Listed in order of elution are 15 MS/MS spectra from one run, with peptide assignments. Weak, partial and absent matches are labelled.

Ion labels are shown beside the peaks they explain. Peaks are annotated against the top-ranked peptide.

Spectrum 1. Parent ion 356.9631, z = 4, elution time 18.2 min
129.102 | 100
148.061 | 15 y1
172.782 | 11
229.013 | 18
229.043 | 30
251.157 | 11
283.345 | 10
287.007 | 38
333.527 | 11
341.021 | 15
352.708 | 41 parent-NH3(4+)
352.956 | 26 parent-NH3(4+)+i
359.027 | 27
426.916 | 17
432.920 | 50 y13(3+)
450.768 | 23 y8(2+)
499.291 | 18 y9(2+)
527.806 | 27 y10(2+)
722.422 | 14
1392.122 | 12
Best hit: KGGKGPVRNVVKGE 90%

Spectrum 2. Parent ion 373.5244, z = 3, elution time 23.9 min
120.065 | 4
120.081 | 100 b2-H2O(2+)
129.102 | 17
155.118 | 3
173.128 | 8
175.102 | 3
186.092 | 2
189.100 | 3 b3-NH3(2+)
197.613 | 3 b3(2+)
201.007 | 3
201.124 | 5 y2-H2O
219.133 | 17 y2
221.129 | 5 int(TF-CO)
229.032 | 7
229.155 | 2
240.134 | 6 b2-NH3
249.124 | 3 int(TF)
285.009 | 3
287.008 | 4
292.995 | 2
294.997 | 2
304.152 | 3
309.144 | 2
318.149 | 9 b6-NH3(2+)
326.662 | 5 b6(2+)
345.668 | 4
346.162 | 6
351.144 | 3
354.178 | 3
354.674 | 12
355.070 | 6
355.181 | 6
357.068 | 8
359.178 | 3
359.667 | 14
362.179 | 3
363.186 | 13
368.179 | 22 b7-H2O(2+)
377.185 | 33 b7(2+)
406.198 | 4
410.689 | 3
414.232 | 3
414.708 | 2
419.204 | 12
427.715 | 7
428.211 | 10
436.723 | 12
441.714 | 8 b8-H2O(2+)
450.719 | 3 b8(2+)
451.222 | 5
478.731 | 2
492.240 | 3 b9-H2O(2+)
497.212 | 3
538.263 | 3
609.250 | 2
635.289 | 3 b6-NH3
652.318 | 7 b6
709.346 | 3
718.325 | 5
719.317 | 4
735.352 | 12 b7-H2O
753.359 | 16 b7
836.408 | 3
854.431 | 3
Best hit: KQHGSNTFTV 99%

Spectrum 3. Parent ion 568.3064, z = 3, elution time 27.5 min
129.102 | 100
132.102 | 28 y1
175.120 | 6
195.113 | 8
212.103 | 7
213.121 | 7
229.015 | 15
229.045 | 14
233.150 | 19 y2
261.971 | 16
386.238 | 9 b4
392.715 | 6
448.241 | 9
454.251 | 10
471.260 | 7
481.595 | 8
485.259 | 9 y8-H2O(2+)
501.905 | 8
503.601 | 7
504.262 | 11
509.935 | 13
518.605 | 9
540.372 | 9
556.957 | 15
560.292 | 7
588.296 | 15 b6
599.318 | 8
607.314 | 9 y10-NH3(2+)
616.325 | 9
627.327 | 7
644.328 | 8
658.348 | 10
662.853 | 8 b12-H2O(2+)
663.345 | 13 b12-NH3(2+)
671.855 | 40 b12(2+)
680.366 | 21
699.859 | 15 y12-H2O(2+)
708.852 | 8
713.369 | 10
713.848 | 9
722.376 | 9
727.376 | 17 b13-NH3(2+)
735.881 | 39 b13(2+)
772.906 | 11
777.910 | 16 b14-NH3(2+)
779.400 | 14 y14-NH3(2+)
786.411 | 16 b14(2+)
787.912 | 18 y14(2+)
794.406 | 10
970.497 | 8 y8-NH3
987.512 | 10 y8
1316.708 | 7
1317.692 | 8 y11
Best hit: KSAVSDKQDRLNQTL 99%

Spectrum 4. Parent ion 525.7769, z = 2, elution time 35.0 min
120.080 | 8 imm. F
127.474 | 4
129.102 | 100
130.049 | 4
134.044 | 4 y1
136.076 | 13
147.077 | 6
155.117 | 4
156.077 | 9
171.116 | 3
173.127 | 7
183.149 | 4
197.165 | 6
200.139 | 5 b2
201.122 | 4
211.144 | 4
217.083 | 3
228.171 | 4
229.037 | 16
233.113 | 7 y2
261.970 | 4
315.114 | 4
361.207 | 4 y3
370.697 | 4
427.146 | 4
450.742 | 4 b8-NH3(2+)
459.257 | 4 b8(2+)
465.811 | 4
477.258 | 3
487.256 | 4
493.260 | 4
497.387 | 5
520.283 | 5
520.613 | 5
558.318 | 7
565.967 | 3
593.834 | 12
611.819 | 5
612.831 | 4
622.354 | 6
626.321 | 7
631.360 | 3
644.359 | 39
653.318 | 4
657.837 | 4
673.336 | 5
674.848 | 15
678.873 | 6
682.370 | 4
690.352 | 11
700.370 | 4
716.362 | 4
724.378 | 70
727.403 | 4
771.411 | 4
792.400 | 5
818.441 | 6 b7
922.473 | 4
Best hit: KAFDEVKVD 90%

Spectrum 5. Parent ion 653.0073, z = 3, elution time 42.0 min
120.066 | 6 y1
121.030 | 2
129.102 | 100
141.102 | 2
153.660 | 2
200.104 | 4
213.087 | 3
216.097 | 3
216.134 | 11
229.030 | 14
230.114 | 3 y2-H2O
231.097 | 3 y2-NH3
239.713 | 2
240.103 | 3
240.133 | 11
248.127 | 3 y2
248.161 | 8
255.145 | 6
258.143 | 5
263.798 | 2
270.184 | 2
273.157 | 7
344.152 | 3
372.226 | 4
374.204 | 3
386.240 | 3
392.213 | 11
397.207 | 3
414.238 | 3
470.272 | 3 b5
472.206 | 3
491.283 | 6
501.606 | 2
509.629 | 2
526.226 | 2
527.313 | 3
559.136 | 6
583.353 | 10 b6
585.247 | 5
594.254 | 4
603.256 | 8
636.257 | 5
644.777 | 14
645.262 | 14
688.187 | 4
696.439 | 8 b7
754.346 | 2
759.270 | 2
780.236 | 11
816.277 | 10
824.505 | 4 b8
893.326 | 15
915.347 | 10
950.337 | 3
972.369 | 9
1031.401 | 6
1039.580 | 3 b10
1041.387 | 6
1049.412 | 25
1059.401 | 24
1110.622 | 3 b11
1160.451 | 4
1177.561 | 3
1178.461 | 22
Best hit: KAAAQLLQSQAQQSGAQQT 90%

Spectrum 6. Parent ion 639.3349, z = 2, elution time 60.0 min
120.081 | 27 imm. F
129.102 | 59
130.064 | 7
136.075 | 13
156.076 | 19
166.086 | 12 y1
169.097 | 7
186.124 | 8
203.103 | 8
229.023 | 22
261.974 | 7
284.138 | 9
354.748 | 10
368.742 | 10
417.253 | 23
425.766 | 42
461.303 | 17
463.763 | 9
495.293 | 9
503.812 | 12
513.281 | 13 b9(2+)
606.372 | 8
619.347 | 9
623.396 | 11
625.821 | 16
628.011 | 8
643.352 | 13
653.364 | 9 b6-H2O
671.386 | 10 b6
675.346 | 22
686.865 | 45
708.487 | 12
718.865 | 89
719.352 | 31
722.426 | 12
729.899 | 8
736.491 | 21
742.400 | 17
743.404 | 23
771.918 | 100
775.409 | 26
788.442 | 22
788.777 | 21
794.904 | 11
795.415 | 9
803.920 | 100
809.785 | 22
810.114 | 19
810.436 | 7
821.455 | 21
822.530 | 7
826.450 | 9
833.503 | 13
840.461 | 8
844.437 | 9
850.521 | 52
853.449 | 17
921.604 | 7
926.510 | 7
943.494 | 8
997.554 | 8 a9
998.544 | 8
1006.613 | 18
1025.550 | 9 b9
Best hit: KREGVTPWASF 90%

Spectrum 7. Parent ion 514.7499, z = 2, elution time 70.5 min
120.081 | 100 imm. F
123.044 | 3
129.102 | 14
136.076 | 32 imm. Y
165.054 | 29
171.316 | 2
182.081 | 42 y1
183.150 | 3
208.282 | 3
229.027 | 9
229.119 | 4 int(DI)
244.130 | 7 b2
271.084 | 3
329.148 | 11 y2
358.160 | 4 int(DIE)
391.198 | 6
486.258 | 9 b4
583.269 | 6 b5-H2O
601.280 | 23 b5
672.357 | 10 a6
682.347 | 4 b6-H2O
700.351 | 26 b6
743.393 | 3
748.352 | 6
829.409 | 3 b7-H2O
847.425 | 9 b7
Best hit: KDIEDVFY 99%

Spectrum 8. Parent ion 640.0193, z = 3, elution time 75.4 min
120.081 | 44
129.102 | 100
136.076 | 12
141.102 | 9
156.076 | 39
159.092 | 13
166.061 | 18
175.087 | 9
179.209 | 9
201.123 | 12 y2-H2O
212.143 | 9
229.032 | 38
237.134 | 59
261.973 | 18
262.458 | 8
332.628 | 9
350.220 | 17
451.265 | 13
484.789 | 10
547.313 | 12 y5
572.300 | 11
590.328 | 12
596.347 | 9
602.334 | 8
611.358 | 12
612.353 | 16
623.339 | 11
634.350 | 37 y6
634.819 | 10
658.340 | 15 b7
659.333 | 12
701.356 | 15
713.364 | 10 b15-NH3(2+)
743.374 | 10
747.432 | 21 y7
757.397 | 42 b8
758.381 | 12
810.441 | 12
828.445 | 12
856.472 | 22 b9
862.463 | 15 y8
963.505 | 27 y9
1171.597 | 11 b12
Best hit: KAMGAAQVVVTDLSATRLS 90%

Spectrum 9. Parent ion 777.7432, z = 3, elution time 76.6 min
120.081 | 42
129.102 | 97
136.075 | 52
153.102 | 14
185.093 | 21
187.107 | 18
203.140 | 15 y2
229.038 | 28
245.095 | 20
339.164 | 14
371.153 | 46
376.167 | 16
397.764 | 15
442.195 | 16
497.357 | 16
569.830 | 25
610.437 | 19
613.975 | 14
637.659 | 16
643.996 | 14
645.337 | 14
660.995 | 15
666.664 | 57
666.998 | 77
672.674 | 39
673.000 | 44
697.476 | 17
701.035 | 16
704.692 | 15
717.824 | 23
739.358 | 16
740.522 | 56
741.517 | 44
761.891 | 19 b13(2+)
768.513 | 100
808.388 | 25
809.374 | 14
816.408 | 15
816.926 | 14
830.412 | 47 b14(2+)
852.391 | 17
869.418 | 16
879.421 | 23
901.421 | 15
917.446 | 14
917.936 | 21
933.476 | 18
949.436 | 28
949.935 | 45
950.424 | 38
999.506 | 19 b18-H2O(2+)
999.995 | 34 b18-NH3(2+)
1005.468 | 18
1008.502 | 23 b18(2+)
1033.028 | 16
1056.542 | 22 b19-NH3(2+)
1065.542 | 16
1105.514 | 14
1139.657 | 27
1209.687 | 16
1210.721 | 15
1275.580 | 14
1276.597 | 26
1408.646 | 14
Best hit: KDGNVLLHEM(+15.99)QIQHPTASLIA 60%; alternatively anything else 40%
Probable co-eluting peptide: KRVIISAPSADAPM(+15.99)FVMGVNHEKYDNSL, charge 4, m/z 777.14; its peaks: b4 497.357, b5 610.437, b6 697.476, y6 739.358, b7 768.513, y8 1005.468

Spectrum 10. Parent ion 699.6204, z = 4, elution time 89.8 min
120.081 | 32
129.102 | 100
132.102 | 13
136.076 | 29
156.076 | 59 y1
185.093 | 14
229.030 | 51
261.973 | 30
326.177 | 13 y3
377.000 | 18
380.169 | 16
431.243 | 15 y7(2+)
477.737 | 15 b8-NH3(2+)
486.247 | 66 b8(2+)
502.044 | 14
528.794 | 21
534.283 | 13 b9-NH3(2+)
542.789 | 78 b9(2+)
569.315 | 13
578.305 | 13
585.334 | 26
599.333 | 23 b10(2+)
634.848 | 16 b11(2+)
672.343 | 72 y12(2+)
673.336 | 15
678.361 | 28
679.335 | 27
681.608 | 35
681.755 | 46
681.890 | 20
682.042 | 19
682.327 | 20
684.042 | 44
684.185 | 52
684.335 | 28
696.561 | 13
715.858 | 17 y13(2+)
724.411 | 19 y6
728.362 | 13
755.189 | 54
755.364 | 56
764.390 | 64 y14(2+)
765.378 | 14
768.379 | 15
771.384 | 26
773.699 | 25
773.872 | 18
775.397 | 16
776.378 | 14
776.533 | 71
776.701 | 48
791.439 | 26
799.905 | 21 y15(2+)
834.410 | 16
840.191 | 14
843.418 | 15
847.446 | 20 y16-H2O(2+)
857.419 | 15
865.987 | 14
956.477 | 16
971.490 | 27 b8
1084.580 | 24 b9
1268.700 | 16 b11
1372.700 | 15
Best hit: KDQRNTLDLIAPSPADAQHWVLGLH 90%

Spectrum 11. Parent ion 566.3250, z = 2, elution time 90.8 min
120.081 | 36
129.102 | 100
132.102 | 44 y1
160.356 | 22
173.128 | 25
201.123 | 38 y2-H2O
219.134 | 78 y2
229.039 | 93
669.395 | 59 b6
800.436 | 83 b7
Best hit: KALELNMLSL 90%

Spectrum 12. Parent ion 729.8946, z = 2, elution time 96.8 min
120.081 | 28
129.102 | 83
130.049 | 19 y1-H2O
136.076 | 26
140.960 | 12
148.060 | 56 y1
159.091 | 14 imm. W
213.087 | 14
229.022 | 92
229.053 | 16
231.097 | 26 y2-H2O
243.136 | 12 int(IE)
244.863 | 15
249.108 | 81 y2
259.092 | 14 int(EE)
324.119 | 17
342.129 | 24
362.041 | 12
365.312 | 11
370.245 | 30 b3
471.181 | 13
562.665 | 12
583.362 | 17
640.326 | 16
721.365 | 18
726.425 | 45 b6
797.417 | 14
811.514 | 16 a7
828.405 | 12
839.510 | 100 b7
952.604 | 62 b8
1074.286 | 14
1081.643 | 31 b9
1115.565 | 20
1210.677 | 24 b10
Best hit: KQLWGLLIEETE 99%

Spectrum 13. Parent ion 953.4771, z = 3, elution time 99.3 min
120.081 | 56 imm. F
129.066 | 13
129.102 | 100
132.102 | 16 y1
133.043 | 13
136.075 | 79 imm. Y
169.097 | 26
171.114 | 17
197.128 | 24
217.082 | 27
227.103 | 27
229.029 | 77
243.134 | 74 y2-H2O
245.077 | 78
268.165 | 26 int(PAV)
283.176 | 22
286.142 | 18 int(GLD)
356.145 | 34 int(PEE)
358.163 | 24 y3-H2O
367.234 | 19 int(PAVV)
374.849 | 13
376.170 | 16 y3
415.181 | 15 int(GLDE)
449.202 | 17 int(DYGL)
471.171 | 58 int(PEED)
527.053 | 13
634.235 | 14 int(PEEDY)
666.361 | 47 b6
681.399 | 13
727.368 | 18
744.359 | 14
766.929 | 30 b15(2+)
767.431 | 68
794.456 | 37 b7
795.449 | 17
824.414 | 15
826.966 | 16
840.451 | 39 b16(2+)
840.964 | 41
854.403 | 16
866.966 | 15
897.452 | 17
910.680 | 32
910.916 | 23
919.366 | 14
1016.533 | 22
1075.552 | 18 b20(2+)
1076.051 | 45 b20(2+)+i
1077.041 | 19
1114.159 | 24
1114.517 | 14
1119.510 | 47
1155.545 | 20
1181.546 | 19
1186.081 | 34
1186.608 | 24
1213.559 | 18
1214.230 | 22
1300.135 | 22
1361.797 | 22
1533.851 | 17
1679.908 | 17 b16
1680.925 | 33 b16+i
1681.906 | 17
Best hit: KYGAFVKPAVVTVGDFPEEDYGLDEI 90%

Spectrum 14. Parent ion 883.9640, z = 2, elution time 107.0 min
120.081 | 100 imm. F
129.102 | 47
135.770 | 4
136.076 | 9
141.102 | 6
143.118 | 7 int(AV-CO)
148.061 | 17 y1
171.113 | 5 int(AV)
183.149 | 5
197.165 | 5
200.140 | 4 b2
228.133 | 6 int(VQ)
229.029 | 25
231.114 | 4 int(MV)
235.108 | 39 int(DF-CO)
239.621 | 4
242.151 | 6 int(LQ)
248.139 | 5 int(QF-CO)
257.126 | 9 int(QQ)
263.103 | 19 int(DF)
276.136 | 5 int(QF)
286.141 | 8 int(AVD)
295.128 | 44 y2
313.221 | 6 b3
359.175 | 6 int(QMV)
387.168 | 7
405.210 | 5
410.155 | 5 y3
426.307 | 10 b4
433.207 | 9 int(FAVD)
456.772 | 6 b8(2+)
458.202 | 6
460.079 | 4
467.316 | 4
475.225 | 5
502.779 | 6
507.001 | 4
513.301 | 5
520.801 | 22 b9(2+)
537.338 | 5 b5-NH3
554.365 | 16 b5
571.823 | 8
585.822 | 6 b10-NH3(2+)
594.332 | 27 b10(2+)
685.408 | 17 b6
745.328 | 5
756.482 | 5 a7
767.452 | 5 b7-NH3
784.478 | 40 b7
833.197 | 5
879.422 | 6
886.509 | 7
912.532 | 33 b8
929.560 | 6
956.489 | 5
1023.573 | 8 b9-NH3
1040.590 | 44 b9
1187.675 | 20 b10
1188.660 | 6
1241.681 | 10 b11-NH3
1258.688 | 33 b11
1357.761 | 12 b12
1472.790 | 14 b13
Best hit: KALLQMVQQFAVDFE 99%

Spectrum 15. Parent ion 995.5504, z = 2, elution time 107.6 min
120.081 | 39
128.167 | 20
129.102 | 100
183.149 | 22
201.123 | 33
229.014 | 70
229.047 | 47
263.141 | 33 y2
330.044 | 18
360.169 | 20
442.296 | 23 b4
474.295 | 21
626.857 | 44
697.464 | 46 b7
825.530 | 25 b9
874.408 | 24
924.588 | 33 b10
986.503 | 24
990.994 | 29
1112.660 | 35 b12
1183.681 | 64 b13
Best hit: KITVVGVGAVGMAC(+57.02)AISILM 90%

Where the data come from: Taxonomy: Homo sapiens. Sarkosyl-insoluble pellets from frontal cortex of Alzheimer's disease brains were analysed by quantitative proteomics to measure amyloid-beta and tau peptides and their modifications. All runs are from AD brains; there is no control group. The sample: material: frontal cortex; clinical group: Alzheimer's disease. Cleavage enzyme: Lys-N. Data were collected with HCD fragmentation on Orbitrap Eclipse.